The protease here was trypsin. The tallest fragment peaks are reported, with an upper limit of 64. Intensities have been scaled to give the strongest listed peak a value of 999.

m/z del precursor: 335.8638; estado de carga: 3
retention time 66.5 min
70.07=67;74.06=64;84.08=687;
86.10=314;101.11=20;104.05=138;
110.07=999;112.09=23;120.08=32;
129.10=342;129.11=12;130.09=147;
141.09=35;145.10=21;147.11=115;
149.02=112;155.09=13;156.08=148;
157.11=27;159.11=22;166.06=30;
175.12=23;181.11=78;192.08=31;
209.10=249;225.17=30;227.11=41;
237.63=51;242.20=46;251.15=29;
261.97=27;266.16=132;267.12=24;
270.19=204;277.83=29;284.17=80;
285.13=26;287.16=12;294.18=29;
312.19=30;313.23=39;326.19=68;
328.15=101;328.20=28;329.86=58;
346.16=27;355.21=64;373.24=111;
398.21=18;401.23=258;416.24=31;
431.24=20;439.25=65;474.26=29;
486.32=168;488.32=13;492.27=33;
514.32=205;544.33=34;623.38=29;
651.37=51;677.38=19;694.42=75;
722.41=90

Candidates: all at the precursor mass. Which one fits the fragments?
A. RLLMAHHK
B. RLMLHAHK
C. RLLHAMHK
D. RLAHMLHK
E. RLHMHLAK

Option B. Matched fragment ions of the b and y series: 7 for A, 11 for B, 5 for C, 5 for D and 3 for E.

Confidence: secure
Annotated peaks:
  147.11 y1 +K
  74.06 y1 2+
  284.17 y2 +H
  355.21 y3 +A
  492.27 y4 +H
  270.19 b2 +RL
  401.23 b3 +M
  514.32 b4 +L
  651.37 b5 +H
  326.19 b5 2+
  722.41 b6 +A
  129.10 y1-H2O
  130.09 y1-NH3
  266.16 y2-H2O
  474.26 y4-H2O
  129.11 a1
  242.20 a2
  373.24 a3
  486.32 a4
  623.38 a5
  694.42 a6
  329.86 precursor-H2O 3+
  181.11 HA-CO internal
  209.10 HA internal
  251.15 LH internal
  346.16 HAH internal
  84.08 imm K-NH3
  86.10 imm L/I
  101.11 imm K
  104.05 imm M
  110.07 imm H
  112.09 imm R-NH3